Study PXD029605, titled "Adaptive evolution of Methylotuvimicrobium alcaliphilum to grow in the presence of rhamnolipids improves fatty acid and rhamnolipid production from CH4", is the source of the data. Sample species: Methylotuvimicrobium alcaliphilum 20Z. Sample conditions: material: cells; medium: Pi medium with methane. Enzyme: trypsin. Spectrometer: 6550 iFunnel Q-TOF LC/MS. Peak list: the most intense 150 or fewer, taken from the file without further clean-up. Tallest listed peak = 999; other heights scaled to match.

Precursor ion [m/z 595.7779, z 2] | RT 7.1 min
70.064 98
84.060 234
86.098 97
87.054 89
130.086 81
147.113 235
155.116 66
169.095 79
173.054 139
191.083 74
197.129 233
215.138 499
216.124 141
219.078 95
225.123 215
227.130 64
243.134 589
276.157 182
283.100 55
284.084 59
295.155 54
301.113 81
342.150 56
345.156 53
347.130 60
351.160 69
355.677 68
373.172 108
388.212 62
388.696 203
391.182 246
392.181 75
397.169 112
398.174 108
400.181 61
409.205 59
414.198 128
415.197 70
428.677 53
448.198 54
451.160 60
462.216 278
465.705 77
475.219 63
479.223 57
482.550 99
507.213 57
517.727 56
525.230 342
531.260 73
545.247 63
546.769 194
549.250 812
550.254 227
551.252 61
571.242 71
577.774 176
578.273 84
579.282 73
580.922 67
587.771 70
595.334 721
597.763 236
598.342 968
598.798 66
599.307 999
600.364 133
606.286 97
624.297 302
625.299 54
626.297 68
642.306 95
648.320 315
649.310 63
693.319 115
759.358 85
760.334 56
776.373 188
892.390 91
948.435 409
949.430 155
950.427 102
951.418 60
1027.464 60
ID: ELGDQVSADEK
Posterior probability: 99%
Modifications: none; Elemental formula: C48H79N13O22; Matched intensity: 49%; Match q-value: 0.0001; Protein match: Chaperone protein DnaK (dnaK, G4T2C5); Protein positions: 552-562; Protein's organism: Methylotuvimicrobium alcaliphilum; Order not fixed by the main ion series: G3-D4
Peaks accounted for: 147.113: y1; 276.157: y2; 391.182: y3; 462.216: y4; 549.250: y5; 648.320: y6; 776.373: y7; 388.696: y7²⁺; 948.435: y9; 531.260: y10²⁺; 243.134: b2; 642.306: b6; 130.086: y1-NH3; 373.172: y3-H2O; 759.358: y7-NH3; 465.705: y9-H2O²⁺; 225.123: b2-H2O; 397.169: b4-H2O; 525.230: b5-H2O; 624.297: b6-H2O; 215.138: a2; 173.054: internal GD; 301.113: internal GDQ; 400.181: internal GDQV; 414.198: internal LGDQ; 86.098: immonium L/I; 392.181: y3 13C; 415.197: internal LGDQ 13C; 550.254: y5 13C; 625.299: b6-H2O 13C; 949.430: y9 13C; 950.427: y9 13C2